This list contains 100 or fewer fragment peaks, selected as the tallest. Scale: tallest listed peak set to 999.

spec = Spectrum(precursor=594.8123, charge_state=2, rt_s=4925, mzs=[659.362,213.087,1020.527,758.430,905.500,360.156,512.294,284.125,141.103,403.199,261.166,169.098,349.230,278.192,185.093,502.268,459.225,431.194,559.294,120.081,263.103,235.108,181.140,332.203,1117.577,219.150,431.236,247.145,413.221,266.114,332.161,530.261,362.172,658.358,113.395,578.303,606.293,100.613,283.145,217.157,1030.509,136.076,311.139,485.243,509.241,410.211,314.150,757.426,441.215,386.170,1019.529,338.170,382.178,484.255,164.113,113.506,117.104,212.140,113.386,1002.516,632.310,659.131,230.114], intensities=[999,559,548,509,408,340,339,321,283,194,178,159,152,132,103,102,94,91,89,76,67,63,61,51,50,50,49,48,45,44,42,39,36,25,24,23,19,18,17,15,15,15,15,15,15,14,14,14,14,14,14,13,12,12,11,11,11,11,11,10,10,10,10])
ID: APDFVFYAPR(+6.02) [99%]
Error: +2.5 ppm; Explained intensity: 94%; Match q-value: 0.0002; Measured neutral mass: 1187.610 Da
Interpreted peaks: 120.081 = immonium F; 136.076 = immonium Y; 141.103 = a_2; 164.113 = y_1-17; 169.098 = b_2; 181.140 = y_1; 185.093 = int PD-28; 213.087 = int PD; 219.150 = int FV-28; 235.108 = int YA; 247.145 = int FV; 261.166 = y_2-17; 263.103 = int DF; 266.114 = b_3-18; 278.192 = y_2; 283.145 = int FY-28; 284.125 = b_3; 311.139 = int FY; 332.161 = int YAP; 332.203 = y_3-17; 349.230 = y_3; 360.156 = int PDF; 362.172 = int DFV; 382.178 = int FYA; 403.199 = a_4; 410.211 = int VFY; 431.194 = b_4; 459.225 = int PDFV; 502.268 = a_5; 509.241 = int DFVF; 512.294 = y_4; 530.261 = b_5; 559.294 = y_9^2+; 606.293 = int PDFVF; 659.362 = y_5; 758.430 = y_6; 905.500 = y_7; 1002.516 = y_8-18; 1020.527 = y_8; 1117.577 = y_9

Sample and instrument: The sample under study is from Homo sapiens. Sample conditions: strain: SNU-16; material: cells; health: stomach cancer; fraction: fraction 6. Digestion protease: trypsin. Run on Q Exactive, fragmented with HCD.